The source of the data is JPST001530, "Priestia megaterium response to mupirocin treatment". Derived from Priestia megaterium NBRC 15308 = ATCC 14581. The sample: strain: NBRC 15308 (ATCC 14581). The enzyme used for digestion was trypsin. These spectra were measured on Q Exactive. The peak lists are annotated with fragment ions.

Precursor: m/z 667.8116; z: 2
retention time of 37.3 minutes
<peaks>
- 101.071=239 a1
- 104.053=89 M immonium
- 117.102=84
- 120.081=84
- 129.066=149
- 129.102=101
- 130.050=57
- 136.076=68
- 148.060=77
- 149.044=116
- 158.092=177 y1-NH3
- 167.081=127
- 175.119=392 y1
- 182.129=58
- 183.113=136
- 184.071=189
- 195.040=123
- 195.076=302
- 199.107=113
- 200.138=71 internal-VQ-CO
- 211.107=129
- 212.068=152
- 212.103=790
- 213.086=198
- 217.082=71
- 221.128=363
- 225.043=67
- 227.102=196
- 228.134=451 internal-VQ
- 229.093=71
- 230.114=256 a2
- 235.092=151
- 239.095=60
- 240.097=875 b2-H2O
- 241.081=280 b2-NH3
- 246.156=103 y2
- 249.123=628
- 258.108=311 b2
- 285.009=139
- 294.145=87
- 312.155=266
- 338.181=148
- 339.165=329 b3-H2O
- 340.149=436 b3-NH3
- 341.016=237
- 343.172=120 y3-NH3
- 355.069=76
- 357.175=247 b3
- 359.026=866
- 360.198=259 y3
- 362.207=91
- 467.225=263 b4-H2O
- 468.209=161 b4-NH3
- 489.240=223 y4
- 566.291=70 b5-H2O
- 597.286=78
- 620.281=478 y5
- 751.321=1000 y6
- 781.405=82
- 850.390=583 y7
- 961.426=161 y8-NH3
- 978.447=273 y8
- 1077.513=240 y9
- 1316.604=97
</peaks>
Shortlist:
* QEVQVMMENAR (0.99)
PTMs: none
Calculated monoisotopic mass: 1333.6119 Da
Cleavages seen: 9 of 10
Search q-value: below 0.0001
From protein: ATP synthase subunit b (atpF, A0A0B6AWE3)
Residues: 75-85
Order taken from the database: Q1-E2